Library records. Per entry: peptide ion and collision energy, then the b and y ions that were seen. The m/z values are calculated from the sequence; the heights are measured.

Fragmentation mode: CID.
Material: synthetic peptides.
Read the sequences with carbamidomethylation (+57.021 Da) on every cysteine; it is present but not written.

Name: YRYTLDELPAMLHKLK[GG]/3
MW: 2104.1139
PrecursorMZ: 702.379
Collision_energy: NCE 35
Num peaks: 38
242.121 2 b3++
261.156 19 y1
320.172 11 b2
349.187 1 b5++
374.240 15 y2
376.742 11 y5++
442.263 33 y6++
471.222 15 b7++
477.781 7 y7++
483.235 3 b3
502.335 35 y3
526.308 100 y8++
527.764 11 b8++
576.290 12 b9++
582.850 24 y9++
584.283 6 b4
611.809 18 b10++
639.394 81 y4
647.371 16 y10++
677.329 22 b11++
733.871 6 b12++
752.478 44 y5
761.427 3 y12++
802.401 14 b13++
811.950 1 y13++
812.394 24 b6
866.448 35 b14++
883.518 26 y6
893.482 10 y14++
922.990 46 b15++
941.436 55 b7
954.555 17 y7
971.533 2 y15++
1051.608 49 y8
1054.520 70 b8
1222.610 11 b10
1353.651 5 b11
1466.735 4 b12

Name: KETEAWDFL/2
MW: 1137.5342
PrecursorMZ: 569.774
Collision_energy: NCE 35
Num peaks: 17
258.145 3 b2
279.170 28 y2
280.140 3 b5++
359.193 9 b3
373.179 3 b6++
394.197 32 y3
430.693 5 b7++
488.235 17 b4
504.227 63 b8++
559.272 33 b5
580.277 13 y4
651.314 12 y5
745.352 100 b6
780.356 5 y6
860.378 63 b7
881.404 3 y7
1007.447 66 b8

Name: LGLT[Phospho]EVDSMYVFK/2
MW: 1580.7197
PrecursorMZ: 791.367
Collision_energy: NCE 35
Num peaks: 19
294.181 25 y2
393.250 26 y3
445.210 1 y7++
465.211 3 b4
556.313 26 y4
559.265 6 y9++
594.253 17 b5
649.772 16 y10++
687.353 14 y5
693.322 30 b6
706.314 37 y11++
774.385 74 y6
808.349 15 b7
889.412 100 y7
988.481 52 y8
1026.421 23 b9
1117.523 37 y9
1288.553 16 b11
1298.537 10 y10

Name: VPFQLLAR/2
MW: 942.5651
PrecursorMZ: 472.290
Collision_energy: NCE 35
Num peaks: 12
175.119 2 y1
197.128 4 b2
246.156 3 y2
344.197 2 b3
359.240 9 y3
374.229 9 y6++
422.756 100 y7++
585.340 2 b5
600.383 9 y5
698.424 2 b6
747.451 20 y6
844.504 5 y7

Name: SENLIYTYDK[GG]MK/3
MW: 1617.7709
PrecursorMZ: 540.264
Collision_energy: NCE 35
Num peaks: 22
217.082 7 b2
260.649 1 y3++
278.153 2 y2
331.125 2 b3
399.694 6 y5++
444.209 5 b4
450.218 6 y6++
520.291 5 y3
531.750 13 y7++
557.293 6 b5
588.292 6 y8++
635.318 13 y4
644.834 4 y9++
701.855 100 y10++
720.356 4 b6
736.840 2 b11++
766.377 2 y11++
798.381 7 y5
821.404 2 b7
899.429 4 y6
1062.492 4 y7
1175.577 1 y8

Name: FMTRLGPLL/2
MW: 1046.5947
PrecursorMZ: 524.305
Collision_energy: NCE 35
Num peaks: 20
245.186 2 y2
268.636 4 b4++
279.116 18 b2
342.239 31 y3
353.689 2 b6++
380.164 4 b3
385.250 2 y7++
399.260 14 y4
402.215 13 b7++
450.770 17 y8++
458.757 90 b8++
512.344 10 y5
536.265 15 b4
649.349 20 b5
668.445 9 y6
706.370 45 b6
769.493 100 y7
803.423 2 b7
900.534 5 y8
916.507 14 b8

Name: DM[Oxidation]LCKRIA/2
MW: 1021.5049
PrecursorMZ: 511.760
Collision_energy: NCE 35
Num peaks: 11
263.070 14 b2
324.187 7 y5++
359.240 17 y3
376.154 7 b3
380.729 17 y6++
410.694 14 b6++
454.246 100 y7++
467.236 17 b7++
487.335 17 y4
647.366 34 y5
760.450 31 y6

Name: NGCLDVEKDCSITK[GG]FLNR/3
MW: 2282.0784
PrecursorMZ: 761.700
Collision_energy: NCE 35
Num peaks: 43
275.161 1 y4++
289.162 16 y2
332.102 20 b3
396.230 9 y5++
402.246 17 y3
445.186 5 b4
446.754 23 y6++
458.713 4 b8++
503.296 17 y7++
516.227 4 b9++
546.812 9 y8++
549.314 66 y4
560.213 9 b5
596.242 17 b10++
626.827 24 y9++
639.758 16 b11++
659.282 12 b6
684.340 11 y10++
696.300 17 b12++
746.824 43 b13++
748.388 37 y11++
788.324 12 b7
791.452 34 y5
812.909 40 y12++
862.443 41 y13++
867.893 18 b14++
892.500 72 y6
916.419 13 b8
919.957 77 y14++
941.427 13 b15++
976.499 100 y15++
997.969 19 b16++
1005.584 15 y7
1031.446 19 b9
1054.991 20 b17++
1056.514 32 y16++
1085.025 13 y17++
1092.616 10 y8
1191.477 3 b10
1252.647 1 y9
1278.509 13 b11
1391.593 9 b12
1492.641 4 b13

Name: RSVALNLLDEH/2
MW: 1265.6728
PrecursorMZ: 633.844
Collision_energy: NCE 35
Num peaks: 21
285.119 17 y2
343.209 2 b3
377.732 2 b7++
400.146 16 y3
414.246 6 b4
434.274 1 b8++
491.788 2 b9++
513.230 14 y4
527.330 12 b5
556.309 1 b10++
626.314 26 y5
641.373 11 b6
740.357 9 y6
754.457 25 b7
853.441 3 y7
867.541 37 b8
924.479 3 y8
982.568 100 b9
1023.547 1 y9
1110.579 6 y10
1111.611 100 b10

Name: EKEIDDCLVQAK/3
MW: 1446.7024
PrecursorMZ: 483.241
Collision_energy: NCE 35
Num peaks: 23
147.113 2 y1
173.608 1 y3++
218.150 6 y2
223.142 8 y4++
279.684 6 y5++
346.208 25 y3
359.699 13 y6++
365.666 6 b6++
387.187 1 b3
417.213 11 y7++
445.277 100 y4
474.726 15 y8++
500.271 1 b4
502.224 9 b8++
531.268 1 y9++
551.758 3 b9++
558.361 38 y5
595.790 2 y10++
615.298 4 b5
651.306 2 b11++
718.392 5 y6
730.325 4 b6
890.356 3 b7

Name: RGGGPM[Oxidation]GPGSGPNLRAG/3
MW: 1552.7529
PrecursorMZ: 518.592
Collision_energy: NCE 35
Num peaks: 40
213.116 7 b5++
214.130 1 b2
286.634 13 b6++
303.178 21 y3
314.182 27 y6++
315.145 15 b7++
328.173 10 b4
342.693 13 y7++
363.671 8 b8++
386.209 12 y8++
392.182 23 b9++
414.720 4 y9++
416.262 9 y4
425.226 11 b5
435.698 38 b10++
463.246 33 y10++
464.209 100 b11++
491.757 41 y11++
512.735 23 b12++
530.305 5 y5
565.275 2 y12++
569.757 6 b13++
572.261 30 b6
613.801 5 y13++
626.299 30 b14++
627.357 64 y6
629.282 36 b7
642.312 4 y14++
670.822 5 y15++
684.379 43 y7
699.333 2 y16++
704.349 31 b15++
739.868 2 b16++
771.411 10 y8
783.357 6 b9
828.432 4 y9
870.389 6 b10
925.485 3 y10
927.410 7 b11
982.506 4 y11

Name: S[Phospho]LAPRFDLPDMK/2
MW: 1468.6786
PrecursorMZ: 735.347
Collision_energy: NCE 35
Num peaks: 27
278.153 62 y2
281.090 2 b2
352.127 5 b3
359.676 2 y6++
393.180 5 y3
433.210 1 y7++
434.192 1 b7++
490.233 29 y4
490.734 8 b8++
511.260 2 y8++
539.260 3 b9++
559.787 97 y9++
595.305 70 y10++
596.774 7 b10++
603.317 100 y5
605.281 3 b5
651.847 100 y11++
662.294 8 b11++
718.344 20 y6
752.349 3 b6
865.412 3 y7
867.376 49 b7
980.460 28 b8
1077.513 2 b9
1118.566 16 y9
1192.540 60 b10
1323.580 8 b11

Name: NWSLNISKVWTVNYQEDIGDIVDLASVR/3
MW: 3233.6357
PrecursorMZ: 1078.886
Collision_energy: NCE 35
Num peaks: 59
361.219 15 y3
432.257 7 y4
472.253 2 b8++
494.277 1 y9++
501.246 3 b4
545.341 10 y5
579.330 1 y11++
614.827 3 b10++
615.289 4 b5
660.367 41 y6
665.351 4 b11++
701.365 3 y13++
714.885 3 b12++
728.373 11 b6
759.436 39 y7
765.394 6 y14++
771.907 9 b13++
815.405 7 b7
846.926 8 y15++
853.438 12 b14++
872.520 18 y8
903.947 11 y16++
917.468 8 b15++
943.500 10 b8
953.481 8 y17++
981.989 5 b16++
987.547 22 y9
1004.005 8 y18++
1039.503 20 b17++
1042.568 24 b9
1044.568 100 y10
1096.045 7 b18++
1097.045 9 y19++
1124.555 3 b19++
1157.652 14 y11
1210.626 7 y21++
1228.647 26 b10
1238.611 7 b21++
1254.142 6 y22++
1272.679 20 y12
1288.145 22 b22++
1310.684 6 y23++
1329.695 11 b11
1345.658 7 b23++
1367.706 7 y24++
1401.722 17 y13
1424.248 8 y25++
1428.763 37 b12
1437.719 27 b25++
1467.764 17 y26++
1481.235 2 b26++
1529.781 9 y14
1530.769 13 b27++
1542.806 6 b13
1560.804 2 y27++
1692.844 2 y15
1705.870 3 b14
1806.887 9 y16
1833.928 2 b15

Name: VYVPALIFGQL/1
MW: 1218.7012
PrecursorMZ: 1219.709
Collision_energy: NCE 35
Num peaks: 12
464.250 3 y4
530.297 1 b5
577.334 6 y5
643.381 11 b6
690.419 6 y6
756.465 41 b7
858.508 84 y8
903.534 32 b8
957.577 29 y9
960.555 18 b9
1088.614 100 b10
1120.640 1 y10